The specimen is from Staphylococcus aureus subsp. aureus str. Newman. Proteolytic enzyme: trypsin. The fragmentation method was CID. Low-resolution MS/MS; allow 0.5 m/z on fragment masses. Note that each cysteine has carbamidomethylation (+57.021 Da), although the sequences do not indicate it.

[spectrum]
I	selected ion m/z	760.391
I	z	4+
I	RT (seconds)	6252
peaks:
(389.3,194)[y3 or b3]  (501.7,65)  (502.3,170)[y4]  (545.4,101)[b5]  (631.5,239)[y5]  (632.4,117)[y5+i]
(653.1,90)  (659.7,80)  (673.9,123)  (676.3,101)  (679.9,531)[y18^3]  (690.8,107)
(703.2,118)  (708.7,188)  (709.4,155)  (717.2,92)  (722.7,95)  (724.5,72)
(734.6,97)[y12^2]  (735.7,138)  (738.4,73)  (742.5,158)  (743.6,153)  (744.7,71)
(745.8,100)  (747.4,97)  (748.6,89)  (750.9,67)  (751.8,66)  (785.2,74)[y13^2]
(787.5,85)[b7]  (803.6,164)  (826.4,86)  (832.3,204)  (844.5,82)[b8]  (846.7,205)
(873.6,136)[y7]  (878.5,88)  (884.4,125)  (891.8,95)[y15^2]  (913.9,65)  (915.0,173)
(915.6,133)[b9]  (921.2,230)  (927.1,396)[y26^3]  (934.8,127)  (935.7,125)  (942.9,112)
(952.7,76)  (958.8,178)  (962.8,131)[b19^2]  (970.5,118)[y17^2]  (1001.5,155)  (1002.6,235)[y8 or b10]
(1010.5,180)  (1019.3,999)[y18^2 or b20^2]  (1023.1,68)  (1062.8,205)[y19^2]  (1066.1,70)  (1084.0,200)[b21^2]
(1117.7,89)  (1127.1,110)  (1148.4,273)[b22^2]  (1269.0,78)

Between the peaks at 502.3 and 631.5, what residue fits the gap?
The spacing comes out at 129.2. That corresponds to glutamate (E), residue mass 129.0.

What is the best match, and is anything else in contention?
{"FIQGVIEGASPASNVTSHQLEELELNQK": "near certain"}

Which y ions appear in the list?
y4, y5, y7, y12, y13, y15, y17, y18, y19 and y26.

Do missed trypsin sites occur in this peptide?
The peptide contains none.

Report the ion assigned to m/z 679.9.
At m/z 679.9 the ion is y18^3, which denotes the last 18 residues (PASNVTSHQLEELELNQK), charge 3+.